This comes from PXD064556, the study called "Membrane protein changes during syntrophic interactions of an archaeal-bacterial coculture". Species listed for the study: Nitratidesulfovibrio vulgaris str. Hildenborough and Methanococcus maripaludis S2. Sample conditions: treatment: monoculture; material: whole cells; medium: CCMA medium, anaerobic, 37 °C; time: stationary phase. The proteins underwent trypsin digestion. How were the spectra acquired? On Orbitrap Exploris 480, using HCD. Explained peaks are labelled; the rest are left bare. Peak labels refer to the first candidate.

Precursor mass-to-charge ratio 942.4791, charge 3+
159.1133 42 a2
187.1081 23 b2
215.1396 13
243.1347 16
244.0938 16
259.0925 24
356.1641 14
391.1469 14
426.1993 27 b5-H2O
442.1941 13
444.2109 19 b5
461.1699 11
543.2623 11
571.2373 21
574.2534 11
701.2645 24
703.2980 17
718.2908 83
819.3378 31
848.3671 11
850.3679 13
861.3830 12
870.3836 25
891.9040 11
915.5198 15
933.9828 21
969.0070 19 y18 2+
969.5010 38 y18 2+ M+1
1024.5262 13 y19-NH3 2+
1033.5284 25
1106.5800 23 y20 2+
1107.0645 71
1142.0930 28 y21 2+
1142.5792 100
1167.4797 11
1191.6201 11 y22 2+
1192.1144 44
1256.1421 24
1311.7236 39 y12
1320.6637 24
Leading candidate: SVEGAVAFQAMQTGHPVISTFHAANVR (confidence 0.60); alternatively something else (confidence 0.40)
Observed mass: 2824.415 Da
Further peaks fit a co-eluting peptide: EIMAEEFSETPTENEE/2 at m/z 942.89, with 243.1347 = b2; 391.1469 = y3; 703.2980 = b6; 718.2908 = y6; 819.3378 = y7; 850.3679 = b7